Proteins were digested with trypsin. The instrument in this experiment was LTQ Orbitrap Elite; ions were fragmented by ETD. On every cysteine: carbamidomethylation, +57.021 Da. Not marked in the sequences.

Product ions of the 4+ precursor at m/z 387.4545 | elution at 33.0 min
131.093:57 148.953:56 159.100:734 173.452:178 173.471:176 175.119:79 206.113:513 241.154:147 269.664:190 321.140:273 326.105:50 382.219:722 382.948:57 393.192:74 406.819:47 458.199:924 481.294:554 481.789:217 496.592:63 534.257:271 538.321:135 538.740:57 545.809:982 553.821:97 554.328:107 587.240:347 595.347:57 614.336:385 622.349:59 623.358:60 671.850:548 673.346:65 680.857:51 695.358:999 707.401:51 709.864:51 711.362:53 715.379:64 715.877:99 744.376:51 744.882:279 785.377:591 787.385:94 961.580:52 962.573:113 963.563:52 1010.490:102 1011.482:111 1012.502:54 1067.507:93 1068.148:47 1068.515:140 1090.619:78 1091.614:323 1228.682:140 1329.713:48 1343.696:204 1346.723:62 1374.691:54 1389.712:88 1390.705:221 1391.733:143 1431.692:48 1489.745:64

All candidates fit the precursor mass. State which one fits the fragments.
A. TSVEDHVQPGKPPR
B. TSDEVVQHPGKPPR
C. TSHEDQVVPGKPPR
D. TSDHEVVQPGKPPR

D. In terms of matched c and z ions, the counts are 16 for A, 15 for B, 15 for C and 21 for D.

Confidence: 0.99
Fragment ions: c13 2+ 695.358; z10 2+ 545.809; c4 458.199; z1 159.100; z7 2+ 382.219; c7 785.377; z4 481.294; z12 2+ 671.850; c2 206.113; z11 2+ 614.336; c5 587.240; z10+H 1091.614; c3 321.140; c10 2+ 534.257; z12+H 1343.696; z5 2+ 269.664; z4 2+ 241.154; z11+H 1228.682; z5 538.321; z9+H 962.573; c9 1010.490; c10 1067.507; c13 1389.712; y1 175.119; z10 1090.619; c7 2+ 393.192